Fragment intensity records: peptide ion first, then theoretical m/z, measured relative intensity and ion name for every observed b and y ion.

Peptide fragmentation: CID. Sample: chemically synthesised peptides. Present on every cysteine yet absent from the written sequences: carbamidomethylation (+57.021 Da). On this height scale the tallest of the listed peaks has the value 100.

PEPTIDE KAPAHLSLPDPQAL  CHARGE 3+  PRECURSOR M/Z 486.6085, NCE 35
203.139/10 [y2] | 409.748/3 [b8^2+] | 428.250/15 [y4] | 515.788/27 [b10^2+] | 628.343/90 [b12^2+] | 629.843/11 [y12^2+] | 663.862/100 [b13^2+] | 665.362/23 [y13^2+] | 840.446/2 [y8]

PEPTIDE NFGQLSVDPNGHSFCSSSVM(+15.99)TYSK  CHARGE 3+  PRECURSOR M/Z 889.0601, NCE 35
262.119/10 [b2] | 319.140/7 [b3] | 397.208/10 [y3] | 447.199/21 [b4] | 459.715/3 [y8^2+] | 498.256/14 [y4] | 503.232/7 [y9^2+] | 560.283/38 [b5] | 583.247/21 [y10^2+] | 633.797/7 [b12^2+] |
645.291/10 [y5] | 647.315/17 [b6] | 656.781/10 [y11^2+] | 677.313/41 [b13^2+] | 700.297/10 [y12^2+] | 744.360/10 [y6] | 746.383/21 [b7] | 750.847/3 [b14^2+] | 768.827/17 [y13^2+] | 797.337/17 [y14^2+] |
830.862/14 [b15^2+] | 831.392/24 [y7] | 854.359/34 [y15^2+] | 861.410/34 [b8] | 874.378/7 [b16^2+] | 902.885/86 [y16^2+] | 918.424/10 [y8] | 958.463/7 [b9] | 960.399/76 [y17^2+] | 961.410/100 [b18^2+] |
1005.456/14 [y9] | 1009.933/76 [y18^2+] | 1010.945/76 [b19^2+] | 1072.506/7 [b10] | 1084.462/10 [b20^2+] | 1109.991/28 [y20^2+] | 1129.527/10 [b11] | 1134.986/7 [b21^2+] | 1165.486/28 [y10] | 1174.020/17 [y21^2+] |
1216.518/7 [b22^2+] | 1260.034/7 [b23^2+] | 1266.586/7 [b12] | 1312.555/41 [y11] | 1353.618/17 [b13] | 1399.587/3 [y12]

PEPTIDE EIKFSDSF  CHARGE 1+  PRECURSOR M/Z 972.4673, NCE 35
368.145/3 [y3] | 371.229/7 [b3] | 455.177/2 [y4] | 518.297/43 [b4] | 602.246/19 [y5] | 605.329/20 [b5] | 720.356/81 [b6] | 730.341/100 [y6] | 807.388/55 [b7] | 843.425/42 [y7]

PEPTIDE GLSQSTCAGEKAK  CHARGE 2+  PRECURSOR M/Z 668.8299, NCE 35
218.150/8 [y2] | 258.145/7 [b3] | 346.245/13 [y3] | 386.203/3 [b4] | 473.235/6 [b5] | 475.287/7 [y4] | 476.232/9 [y9^2+] | 532.309/32 [y5] | 540.261/15 [y10^2+] | 574.283/9 [b6] |
583.777/100 [y11^2+] | 595.777/4 [b12^2+] | 603.346/24 [y6] | 640.319/5 [y12^2+] | 734.314/2 [b7] | 763.377/32 [y7] | 805.351/4 [b8] | 862.372/3 [b9] | 864.424/46 [y8] | 951.456/64 [y9] |
991.415/8 [b10] | 1079.515/9 [y10] | 1119.510/4 [b11] | 1166.547/12 [y11] | 1190.547/19 [b12]

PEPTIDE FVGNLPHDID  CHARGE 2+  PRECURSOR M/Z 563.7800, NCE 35
247.129/22 [y2] | 304.166/2 [b3] | 355.179/1 [y6^2+] | 383.206/1 [b7^2+] | 412.201/1 [y7^2+] | 418.208/7 [b4] | 440.719/10 [b8^2+] | 490.246/13 [y9^2+] | 497.261/19 [b9^2+] | 499.215/10 [y4] |
531.293/23 [b5] | 596.267/48 [y5] | 628.345/2 [b6] | 709.352/13 [y6] | 765.404/4 [b7] | 823.394/5 [y7] | 880.416/100 [y8] | 979.484/3 [y9] | 993.515/3 [b9]